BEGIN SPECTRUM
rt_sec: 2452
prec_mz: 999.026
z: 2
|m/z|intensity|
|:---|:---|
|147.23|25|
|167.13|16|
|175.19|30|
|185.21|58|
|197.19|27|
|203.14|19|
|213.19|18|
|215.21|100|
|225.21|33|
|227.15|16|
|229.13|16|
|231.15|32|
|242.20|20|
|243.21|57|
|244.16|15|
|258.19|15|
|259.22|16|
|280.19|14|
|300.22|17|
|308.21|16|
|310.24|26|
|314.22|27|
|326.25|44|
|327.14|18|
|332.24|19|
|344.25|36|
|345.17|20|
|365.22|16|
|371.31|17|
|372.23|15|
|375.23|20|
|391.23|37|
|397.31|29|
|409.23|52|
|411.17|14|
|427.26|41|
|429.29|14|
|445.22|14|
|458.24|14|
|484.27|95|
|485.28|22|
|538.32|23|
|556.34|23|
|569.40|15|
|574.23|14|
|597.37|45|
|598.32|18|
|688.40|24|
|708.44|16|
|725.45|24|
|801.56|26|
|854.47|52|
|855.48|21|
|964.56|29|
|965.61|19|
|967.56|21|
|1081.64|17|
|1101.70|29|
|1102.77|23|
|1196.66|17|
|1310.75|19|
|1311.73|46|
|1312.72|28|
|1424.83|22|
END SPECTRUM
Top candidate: LQDPNTNLHYLALESLR
Reliability: 0.90
Explained intensity: 21%; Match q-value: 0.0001; Species: Apis mellifera; Order not fixed by the main ion series: L1-Q2, D3-L8, A12-E14, S15-L16
Labelled peaks: 175.19 (y1); 225.21 (b2-NH3); 242.20 (b2); 375.23 (y3); 688.40 (y6); 801.56 (y7); 964.56 (y8); 965.61 (y8 iso1); 1101.70 (y9); 1102.77 (y9 iso1); 1196.66 (b10); 1310.75 (y11-H2O); 1311.73 (y11-NH3); 1312.72 (y11-NH3 iso1)

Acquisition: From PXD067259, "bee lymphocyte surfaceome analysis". The sample was prepared from Apis mellifera. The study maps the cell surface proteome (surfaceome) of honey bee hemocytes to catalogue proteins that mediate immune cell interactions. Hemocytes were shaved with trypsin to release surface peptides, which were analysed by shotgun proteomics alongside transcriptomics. Sample conditions: material: hemocytes; extract: cell-surface tryptic shaving peptides. Proteins were subjected to digestion with trypsin. Spectra were recorded on Orbitrap Exploris 240 using HCD fragmentation. MS2 resolution: low (0.5 m/z tolerance).